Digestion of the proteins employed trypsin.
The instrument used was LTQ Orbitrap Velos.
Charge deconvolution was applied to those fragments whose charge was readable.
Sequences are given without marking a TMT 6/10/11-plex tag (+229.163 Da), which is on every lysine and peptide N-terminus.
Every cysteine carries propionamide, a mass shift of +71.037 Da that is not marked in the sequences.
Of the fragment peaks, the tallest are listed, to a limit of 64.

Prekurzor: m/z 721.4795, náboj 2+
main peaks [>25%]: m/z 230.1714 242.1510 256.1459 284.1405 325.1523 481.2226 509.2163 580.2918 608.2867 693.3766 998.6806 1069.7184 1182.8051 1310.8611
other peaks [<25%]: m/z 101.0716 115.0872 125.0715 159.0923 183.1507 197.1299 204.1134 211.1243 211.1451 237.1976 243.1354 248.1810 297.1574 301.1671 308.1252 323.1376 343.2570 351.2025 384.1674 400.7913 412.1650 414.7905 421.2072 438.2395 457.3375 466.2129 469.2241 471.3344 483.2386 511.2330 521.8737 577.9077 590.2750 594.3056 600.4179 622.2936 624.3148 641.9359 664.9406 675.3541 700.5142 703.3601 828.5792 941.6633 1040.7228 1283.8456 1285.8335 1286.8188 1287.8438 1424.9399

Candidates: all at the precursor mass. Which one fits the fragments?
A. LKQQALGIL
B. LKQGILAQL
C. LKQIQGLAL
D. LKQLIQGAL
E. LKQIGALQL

E. Ion matches (b and y): 4 for A, 6 for B, 7 for C, 7 for D and 9 for E.

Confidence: firm
Assignments:
101.0716	Q immonium
230.1714	whole tag
242.1510	y2-H2O+
243.1354	y2-NH3+
343.2570	b1+
471.3344	b4++
700.5142	b2+
828.5792	b3+
941.6633	b4+
998.6806	b5+
1069.7184	b6+
1182.8051	b7+
1310.8611	b8+